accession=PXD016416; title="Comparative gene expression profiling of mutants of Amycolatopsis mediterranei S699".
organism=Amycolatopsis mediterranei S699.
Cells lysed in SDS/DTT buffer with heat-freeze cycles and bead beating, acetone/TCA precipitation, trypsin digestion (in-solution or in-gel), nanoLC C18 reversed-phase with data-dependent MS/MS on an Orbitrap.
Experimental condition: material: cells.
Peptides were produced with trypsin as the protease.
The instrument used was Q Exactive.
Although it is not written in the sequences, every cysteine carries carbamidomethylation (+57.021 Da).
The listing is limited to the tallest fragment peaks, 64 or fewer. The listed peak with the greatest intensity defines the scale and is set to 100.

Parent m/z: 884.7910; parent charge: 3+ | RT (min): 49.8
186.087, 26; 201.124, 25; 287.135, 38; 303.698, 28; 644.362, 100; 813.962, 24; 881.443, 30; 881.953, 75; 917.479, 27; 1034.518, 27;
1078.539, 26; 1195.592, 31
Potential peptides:
#1 VTGQLSSFAPDAAIVHADIDPAEISK: toss-up, 60%
Measured neutral mass: 2651.351 Da
Interpreted peaks:
- 644.362: y6
- 1195.592: y11
- 881.443: y17 2+
- 201.124: b2
- 881.953: b18-H2O 2+
- 186.087: int GQ
- 287.135: int TGQ